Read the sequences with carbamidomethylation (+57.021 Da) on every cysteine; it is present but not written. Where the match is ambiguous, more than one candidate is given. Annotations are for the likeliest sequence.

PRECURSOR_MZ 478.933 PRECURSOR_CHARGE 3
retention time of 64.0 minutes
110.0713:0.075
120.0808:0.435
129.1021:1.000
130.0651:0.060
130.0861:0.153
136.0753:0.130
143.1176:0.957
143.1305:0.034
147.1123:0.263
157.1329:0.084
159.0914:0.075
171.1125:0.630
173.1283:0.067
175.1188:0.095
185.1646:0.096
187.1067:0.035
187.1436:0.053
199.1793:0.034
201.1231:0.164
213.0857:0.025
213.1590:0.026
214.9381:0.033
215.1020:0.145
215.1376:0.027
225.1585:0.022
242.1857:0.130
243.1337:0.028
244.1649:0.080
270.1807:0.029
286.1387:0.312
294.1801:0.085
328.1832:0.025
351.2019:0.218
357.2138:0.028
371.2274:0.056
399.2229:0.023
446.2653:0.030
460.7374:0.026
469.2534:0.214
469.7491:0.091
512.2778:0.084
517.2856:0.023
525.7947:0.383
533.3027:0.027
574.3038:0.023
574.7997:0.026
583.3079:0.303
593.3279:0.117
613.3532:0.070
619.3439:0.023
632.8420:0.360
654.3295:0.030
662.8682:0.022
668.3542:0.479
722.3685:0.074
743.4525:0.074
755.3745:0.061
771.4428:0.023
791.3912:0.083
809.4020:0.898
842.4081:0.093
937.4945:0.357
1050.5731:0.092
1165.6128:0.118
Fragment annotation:
147.11 → y1+
294.18 → y2+
351.20 → y3+
593.33 → y5+
722.37 → y6+
809.40 → y7+
937.49 → y8+
469.25 → y8++
1050.57 → y9+
525.79 → y9++
1165.61 → y10+
583.31 → y10++
632.84 → y11++
668.35 → y12++
171.11 → b2+
270.18 → b3+
357.21 → b7++
129.10 → y1-H2O+
130.09 → y1-NH3+
791.39 → y7-H2O+
460.74 → y8-NH3++
517.29 → y9-NH3++
574.30 → y10-H2O++
574.80 → y10-NH3++
143.12 → a2+
242.19 → a3+
187.11 → int. VD-CO
215.10 → int. VD
215.14 → int. EL-CO
243.13 → int. EL
286.14 → int. AVD
328.18 → int. VDL
399.22 → int. AVDL
120.08 → imm F
Top candidate: VAVDLKSELEGFK (confidence 0.99)
Modifications: none
Chemical formula: C65H107N15O21
From protein: Thymosin beta (100113623, A0A7M7G5R1)
Location: 15-27
Organism: Nasonia vitripennis

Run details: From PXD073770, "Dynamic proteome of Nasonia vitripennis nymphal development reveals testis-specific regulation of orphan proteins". The material is from Nasonia vitripennis. Digestion: trypsin. Acquisition instrument: Q Exactive HF.